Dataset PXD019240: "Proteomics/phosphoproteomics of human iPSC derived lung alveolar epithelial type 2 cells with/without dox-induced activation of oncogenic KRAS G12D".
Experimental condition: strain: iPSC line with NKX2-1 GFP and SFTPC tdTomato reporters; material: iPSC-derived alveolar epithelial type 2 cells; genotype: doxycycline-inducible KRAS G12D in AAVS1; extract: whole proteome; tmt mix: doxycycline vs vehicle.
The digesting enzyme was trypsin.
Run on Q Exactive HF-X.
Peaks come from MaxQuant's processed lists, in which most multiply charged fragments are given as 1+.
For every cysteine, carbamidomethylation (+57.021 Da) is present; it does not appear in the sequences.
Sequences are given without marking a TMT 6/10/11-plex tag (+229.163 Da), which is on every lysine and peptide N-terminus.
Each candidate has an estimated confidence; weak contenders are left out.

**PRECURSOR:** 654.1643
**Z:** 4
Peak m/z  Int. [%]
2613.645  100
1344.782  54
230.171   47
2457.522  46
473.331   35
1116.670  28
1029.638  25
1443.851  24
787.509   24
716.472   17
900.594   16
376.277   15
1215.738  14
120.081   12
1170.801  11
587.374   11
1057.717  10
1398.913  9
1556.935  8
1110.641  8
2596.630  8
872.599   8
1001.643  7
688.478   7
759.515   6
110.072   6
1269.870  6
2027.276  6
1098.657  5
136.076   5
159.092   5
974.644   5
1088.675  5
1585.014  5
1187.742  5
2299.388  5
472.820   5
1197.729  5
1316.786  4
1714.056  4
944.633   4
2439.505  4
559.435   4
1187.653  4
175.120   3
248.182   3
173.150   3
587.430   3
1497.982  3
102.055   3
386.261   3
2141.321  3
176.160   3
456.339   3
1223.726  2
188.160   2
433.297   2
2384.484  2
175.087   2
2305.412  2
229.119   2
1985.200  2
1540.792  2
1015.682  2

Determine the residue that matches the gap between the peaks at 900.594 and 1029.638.
With a residue mass of 129.043, glutamate (E) matches the gap of 129.044.

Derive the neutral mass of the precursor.
The expression (m/z − 1.00728) × 4 evaluates to 2612.628 Da.

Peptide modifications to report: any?
No modification to report.

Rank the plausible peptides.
{"KEALESVEVLIKNPK": "99%"}

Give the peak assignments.
102.055 is immonium E | 229.119 is internal VE | 230.171 is tag ion | 376.277 is y1 | 472.820 is y4++ | 473.331 is y2 | 559.435 is a1 | 587.374 is y3 | 587.430 is b1 | 688.478 is a2 | 716.472 is b2 | 759.515 is a3 | 787.509 is b3 | 872.599 is a4 | 900.594 is b4 | 944.633 is y4 | 1001.643 is a5 | 1029.638 is b5 | 1057.717 is y5 | 1088.675 is a6 | 1098.657 is b6-H2O | 1116.670 is b6 | 1170.801 is y6 | 1187.742 is a7 | 1197.729 is b7-H2O | 1215.738 is b7 | 1269.870 is y7 | 1316.786 is a8 | 1344.782 is b8 | 1398.913 is y8 | 1443.851 is b9 | 1497.982 is y9 | 1556.935 is b10 | 1585.014 is y10 | 1714.056 is y11 | 2027.276 is b12 | 2141.321 is b13 | 2613.645 is precursor

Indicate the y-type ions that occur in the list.
y1, y2, y3, y4, y5, y6, y7, y8, y9, y10 and y11.